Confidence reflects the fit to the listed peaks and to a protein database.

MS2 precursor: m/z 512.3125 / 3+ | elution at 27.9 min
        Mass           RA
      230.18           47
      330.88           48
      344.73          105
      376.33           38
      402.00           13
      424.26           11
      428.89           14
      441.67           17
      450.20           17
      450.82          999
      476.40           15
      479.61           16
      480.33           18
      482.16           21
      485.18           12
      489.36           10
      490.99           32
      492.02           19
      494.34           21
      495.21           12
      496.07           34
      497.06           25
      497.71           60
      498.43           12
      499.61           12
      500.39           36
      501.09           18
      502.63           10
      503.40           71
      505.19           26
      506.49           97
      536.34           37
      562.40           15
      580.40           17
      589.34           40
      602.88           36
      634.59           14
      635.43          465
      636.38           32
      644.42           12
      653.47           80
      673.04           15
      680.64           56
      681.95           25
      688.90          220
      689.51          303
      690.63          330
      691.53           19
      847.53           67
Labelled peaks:
b2^2 344.73
y1 376.33
b4^2 450.82
b5^2 500.39
prec-H2O^3 506.49
y2 536.34
y6^2 602.88
y3 635.43
y3 isotope 636.38
y5 847.53
Candidate: (tmt)-TK(tmt)PDVC(cam)K(tmt)
Certainty: 99%
Competing matches: none close
Monoisotopic mass: 1533.9157 Da
Precursor error: -0.0 ppm
Bond coverage: 5 of 6
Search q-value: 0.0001
Protein's organism: Homo sapiens
Stretches of unproven order: P3-D4

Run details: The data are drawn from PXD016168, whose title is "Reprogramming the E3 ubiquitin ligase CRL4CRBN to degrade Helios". Organism of origin: Homo sapiens. Experimental condition: run type: fraction series; strain: Jurkat; material: cells; health: T-cell acute lymphoblastic leukemia cell line; time: 4 hours; tmt channels: vehicle (DMSO) x3, ALV1 1 µM, ALV2 1 µM; fraction: 11. Cleavage enzyme: trypsin. Note that the data were acquired on Orbitrap Fusion Lumos with CID fragmentation. The fragment scans are low resolution (about ±0.5 m/z).